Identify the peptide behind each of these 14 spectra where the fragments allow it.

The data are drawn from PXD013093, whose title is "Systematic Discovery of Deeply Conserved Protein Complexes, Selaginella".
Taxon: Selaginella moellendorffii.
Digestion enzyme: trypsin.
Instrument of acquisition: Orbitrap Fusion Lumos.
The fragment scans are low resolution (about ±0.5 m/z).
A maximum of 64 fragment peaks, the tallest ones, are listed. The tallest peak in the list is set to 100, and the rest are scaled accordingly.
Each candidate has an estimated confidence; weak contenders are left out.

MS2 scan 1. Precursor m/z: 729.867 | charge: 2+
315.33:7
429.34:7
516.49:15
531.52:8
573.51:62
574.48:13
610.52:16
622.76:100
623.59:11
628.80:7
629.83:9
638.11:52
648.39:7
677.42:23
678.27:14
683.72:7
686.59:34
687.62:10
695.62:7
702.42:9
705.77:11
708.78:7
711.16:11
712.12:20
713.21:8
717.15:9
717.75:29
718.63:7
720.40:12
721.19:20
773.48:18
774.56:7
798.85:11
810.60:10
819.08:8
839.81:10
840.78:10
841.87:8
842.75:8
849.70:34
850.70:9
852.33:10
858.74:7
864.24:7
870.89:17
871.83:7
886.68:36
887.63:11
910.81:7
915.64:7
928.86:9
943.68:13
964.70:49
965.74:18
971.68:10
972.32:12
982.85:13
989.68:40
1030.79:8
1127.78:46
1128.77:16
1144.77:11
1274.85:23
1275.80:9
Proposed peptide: no peptide assigned

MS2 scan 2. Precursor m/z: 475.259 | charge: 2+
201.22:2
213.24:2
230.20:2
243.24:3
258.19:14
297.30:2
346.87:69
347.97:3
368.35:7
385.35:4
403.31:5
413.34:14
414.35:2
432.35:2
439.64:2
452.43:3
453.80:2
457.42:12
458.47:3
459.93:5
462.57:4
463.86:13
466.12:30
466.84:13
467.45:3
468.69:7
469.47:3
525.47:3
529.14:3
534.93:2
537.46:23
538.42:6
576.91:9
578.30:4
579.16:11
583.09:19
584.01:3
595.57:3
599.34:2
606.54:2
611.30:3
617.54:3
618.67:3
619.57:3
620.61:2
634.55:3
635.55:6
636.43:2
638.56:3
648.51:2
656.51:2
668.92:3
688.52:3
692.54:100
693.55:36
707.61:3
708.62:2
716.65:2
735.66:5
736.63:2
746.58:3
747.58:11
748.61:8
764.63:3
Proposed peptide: SGIPYVASR (confidence 85%)
Fragment assignments: 692.54 is y6 | 346.87 is y6++ | 258.19 is b3 | 578.30 is y5-NH3 | 599.34 is b6-H2O | 230.20 is a3 | 466.12 is prec-H2O++ | 693.55 is y6 13C

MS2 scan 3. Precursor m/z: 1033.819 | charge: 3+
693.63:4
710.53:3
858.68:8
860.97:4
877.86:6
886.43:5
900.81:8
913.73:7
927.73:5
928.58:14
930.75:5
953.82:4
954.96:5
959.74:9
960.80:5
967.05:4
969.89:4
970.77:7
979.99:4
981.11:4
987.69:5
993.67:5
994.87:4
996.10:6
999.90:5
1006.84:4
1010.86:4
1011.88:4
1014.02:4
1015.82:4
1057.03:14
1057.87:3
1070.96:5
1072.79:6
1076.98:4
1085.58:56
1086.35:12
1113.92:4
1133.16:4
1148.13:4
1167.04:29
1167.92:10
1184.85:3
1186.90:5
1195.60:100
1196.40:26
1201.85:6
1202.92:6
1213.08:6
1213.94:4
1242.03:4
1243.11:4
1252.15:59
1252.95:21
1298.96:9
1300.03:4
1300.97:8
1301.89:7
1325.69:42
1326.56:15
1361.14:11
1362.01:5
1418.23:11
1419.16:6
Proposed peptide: unidentified

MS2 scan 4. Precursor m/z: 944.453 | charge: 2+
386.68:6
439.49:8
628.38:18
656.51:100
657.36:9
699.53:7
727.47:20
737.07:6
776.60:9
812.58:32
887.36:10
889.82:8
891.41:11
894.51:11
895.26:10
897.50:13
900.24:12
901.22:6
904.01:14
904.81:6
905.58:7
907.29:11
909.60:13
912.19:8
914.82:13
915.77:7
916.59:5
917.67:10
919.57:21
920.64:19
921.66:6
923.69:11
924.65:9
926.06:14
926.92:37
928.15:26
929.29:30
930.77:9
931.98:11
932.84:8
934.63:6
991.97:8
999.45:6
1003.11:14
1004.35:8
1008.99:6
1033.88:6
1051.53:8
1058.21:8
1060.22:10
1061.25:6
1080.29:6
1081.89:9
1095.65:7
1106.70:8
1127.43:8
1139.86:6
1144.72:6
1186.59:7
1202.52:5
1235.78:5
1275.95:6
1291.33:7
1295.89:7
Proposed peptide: unknown

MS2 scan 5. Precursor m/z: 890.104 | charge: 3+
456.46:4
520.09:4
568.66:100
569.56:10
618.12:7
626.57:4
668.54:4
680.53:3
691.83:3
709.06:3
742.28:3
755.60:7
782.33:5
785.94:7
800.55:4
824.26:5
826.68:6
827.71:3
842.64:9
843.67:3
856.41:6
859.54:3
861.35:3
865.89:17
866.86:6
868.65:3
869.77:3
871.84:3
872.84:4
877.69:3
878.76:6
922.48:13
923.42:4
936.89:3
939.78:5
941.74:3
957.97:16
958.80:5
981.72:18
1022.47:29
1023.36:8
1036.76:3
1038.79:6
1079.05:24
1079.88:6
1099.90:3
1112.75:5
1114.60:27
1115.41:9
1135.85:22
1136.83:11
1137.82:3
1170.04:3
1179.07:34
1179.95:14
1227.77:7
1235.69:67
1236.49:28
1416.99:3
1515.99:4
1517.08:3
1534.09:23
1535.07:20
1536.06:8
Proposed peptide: unassigned

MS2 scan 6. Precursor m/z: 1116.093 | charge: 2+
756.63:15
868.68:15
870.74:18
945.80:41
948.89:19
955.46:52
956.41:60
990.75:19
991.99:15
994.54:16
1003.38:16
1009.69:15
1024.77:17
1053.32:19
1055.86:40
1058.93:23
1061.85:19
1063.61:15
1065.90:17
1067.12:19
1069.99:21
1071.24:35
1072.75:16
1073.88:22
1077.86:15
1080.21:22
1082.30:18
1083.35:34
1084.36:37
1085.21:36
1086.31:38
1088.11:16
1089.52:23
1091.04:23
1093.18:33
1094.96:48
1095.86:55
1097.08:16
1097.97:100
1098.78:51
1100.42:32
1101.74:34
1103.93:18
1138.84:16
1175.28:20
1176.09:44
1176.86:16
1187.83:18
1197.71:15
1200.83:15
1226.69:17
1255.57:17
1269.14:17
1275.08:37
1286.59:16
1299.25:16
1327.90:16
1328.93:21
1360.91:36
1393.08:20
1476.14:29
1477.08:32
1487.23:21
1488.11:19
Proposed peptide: unidentified

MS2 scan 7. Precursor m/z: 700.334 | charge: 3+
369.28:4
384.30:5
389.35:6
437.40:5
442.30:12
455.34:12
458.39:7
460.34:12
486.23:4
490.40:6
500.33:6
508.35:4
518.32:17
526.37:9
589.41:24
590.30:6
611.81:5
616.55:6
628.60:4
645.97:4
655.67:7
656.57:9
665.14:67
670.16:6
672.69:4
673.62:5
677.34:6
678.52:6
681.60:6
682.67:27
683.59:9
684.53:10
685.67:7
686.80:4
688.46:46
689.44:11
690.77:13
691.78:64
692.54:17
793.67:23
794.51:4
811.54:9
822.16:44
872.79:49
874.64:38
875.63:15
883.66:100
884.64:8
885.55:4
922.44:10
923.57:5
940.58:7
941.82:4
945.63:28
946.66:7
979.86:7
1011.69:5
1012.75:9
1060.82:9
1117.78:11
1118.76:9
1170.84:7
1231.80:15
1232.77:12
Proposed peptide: unknown

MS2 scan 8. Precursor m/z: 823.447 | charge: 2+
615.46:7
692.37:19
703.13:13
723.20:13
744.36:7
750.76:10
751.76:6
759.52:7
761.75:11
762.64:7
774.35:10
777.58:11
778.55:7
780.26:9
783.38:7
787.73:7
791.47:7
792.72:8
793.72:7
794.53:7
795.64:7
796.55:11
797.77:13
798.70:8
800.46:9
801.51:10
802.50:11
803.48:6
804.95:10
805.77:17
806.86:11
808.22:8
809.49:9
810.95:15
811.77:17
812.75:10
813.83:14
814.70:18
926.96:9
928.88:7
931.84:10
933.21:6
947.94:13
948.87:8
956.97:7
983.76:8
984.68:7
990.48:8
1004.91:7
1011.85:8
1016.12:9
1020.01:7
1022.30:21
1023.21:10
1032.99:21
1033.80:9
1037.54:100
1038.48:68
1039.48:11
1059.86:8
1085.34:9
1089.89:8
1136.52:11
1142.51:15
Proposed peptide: unassigned

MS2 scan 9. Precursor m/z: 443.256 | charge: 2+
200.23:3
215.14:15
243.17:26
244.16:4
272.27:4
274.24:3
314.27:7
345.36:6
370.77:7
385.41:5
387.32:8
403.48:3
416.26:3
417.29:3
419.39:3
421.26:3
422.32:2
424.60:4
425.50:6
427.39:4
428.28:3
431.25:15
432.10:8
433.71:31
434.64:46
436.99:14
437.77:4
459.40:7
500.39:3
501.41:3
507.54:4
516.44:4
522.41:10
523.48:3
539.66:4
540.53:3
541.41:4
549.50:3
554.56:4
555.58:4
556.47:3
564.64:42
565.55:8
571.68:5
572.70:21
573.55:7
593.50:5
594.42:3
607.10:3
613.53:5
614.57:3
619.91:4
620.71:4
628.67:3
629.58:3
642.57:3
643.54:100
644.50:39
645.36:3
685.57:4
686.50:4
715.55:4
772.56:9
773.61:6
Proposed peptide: LEALNPTK (confidence 65%)
Fragment assignments: 345.36 is y3 | 459.40 is y4 | 643.54 is y6 | 772.56 is y7 | 243.17 is b2 | 314.27 is b3 | 427.39 is b4 | 541.41 is b5 | 215.14 is a2 | 434.64 is prec-H2O++ | 644.50 is y6 13C

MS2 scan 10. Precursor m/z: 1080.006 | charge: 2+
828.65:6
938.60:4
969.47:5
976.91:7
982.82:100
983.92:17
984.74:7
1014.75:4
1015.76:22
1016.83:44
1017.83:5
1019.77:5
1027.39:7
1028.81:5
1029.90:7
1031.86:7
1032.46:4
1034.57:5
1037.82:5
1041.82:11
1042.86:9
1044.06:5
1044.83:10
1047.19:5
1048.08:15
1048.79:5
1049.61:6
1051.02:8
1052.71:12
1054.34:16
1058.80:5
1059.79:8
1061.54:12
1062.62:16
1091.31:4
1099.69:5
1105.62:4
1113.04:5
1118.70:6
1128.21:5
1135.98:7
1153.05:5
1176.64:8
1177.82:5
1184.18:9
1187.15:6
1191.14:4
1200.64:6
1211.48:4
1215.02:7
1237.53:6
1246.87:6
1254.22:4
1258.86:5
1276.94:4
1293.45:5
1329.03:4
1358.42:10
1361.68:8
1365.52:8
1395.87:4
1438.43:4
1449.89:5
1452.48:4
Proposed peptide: unknown

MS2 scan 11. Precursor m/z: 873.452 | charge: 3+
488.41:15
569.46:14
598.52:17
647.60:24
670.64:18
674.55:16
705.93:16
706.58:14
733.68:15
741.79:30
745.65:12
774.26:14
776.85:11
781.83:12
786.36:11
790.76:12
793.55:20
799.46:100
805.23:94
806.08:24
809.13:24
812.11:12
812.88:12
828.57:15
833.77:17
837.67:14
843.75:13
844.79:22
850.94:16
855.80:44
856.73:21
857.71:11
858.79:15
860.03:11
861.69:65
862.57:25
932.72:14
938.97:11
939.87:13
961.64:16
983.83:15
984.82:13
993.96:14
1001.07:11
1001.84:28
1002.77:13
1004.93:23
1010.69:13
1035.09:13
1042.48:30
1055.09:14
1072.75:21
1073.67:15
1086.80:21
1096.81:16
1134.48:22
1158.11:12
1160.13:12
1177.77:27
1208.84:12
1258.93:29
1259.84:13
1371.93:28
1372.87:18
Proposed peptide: unknown

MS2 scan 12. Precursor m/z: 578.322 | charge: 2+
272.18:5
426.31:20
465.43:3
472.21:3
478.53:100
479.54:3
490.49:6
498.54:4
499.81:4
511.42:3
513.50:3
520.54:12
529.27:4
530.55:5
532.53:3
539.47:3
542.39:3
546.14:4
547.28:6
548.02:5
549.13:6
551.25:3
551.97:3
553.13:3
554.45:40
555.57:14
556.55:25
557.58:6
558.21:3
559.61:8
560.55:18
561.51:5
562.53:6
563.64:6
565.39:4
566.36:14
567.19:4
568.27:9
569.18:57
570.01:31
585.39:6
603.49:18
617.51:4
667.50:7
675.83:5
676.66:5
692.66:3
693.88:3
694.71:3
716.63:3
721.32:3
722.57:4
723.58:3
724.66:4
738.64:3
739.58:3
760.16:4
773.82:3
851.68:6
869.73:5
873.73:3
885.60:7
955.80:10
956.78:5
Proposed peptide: unknown

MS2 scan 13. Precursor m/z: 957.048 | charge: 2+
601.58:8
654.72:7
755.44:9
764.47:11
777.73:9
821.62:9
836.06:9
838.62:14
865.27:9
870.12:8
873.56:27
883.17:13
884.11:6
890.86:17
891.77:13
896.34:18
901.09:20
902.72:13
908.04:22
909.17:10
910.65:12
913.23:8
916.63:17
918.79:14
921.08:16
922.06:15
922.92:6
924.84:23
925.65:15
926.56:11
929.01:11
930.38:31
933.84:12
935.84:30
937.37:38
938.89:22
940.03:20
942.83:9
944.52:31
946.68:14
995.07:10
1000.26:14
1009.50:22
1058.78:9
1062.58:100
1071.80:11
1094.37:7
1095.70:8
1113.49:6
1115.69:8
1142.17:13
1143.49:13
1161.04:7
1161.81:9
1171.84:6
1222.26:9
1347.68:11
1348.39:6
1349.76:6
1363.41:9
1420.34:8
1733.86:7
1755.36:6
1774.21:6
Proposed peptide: unassigned

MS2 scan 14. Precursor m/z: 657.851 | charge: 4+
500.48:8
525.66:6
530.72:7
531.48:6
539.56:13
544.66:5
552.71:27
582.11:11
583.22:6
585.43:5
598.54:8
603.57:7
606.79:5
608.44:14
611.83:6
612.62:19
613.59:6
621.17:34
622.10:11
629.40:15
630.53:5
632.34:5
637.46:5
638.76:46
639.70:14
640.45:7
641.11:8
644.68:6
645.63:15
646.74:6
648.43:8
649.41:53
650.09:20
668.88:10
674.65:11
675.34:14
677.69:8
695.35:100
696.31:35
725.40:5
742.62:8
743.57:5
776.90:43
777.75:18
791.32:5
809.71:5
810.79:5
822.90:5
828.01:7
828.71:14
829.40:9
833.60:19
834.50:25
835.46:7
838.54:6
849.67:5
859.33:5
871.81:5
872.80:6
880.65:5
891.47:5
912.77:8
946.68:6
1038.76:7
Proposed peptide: GAENHVPGSNNYILLHPILEAEIK (confidence 65%)
Fragment assignments: 582.11 is y10++ | 638.76 is y11++ | 695.35 is y12++ | 776.90 is y13++ | 833.60 is y14++ | 834.50 is y22+++ | 608.44 is b6 | 539.56 is b11++ | 621.17 is b12++